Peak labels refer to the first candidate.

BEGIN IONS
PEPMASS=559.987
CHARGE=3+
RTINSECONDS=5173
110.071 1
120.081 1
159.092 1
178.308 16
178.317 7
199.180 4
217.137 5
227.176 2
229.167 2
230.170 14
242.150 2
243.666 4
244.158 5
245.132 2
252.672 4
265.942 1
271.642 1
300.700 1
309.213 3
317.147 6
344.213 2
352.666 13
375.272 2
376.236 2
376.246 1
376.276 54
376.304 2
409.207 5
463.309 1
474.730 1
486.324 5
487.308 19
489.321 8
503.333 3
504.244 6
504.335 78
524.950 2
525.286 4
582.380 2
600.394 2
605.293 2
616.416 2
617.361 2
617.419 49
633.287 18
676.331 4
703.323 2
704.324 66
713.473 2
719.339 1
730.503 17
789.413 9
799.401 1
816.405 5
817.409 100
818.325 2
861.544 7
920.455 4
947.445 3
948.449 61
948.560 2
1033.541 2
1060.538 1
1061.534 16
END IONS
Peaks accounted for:
376.276 → y1
504.335 → y2
252.672 → y2²⁺
617.419 → y3
309.213 → y3²⁺
730.503 → y4
861.544 → y5
344.213 → b1
504.244 → b2
633.287 → b3
704.324 → b4
817.409 → b5
948.449 → b6
1061.534 → b7
486.324 → y2-H2O
487.308 → y2-NH3
244.158 → y2-NH3²⁺
600.394 → y3-NH3
300.700 → y3-NH3²⁺
713.473 → y4-NH3
799.401 → b5-H2O
605.293 → a3
676.331 → a4
789.413 → a5
920.455 → a6
1033.541 → a7
199.180 → internal LL-CO
217.137 → internal LM-CO
227.176 → internal LL
242.150 → internal LQ
245.132 → internal LM
230.170 → cleaved tag
Sequences that fit: {"(tmt)-NC(cam)EALMLLQK(tmt)": 0.99}
PTMs: a TMT 6/10/11-plex tag on the N-terminus, carbamidomethylation on C2 and a TMT 6/10/11-plex tag on K10
Elemental formula: C67[13C]8H130N16[15N]2O20S2
Theoretical neutral mass: 1676.9359 Da
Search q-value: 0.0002

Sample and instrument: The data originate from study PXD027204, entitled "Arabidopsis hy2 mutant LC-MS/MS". Biological source: Arabidopsis thaliana. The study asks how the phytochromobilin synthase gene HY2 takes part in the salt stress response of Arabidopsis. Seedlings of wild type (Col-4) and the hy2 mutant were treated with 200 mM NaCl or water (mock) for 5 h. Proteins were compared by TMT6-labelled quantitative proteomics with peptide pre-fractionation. Sample details: strain: Col-4; material: seedlings; genotype: wild type; medium: half-strength Murashige and Skoog, 1% sucrose, agar; fraction: 5. Digestion was done with trypsin. MS/MS on Orbitrap Fusion Lumos, fragmentation by HCD.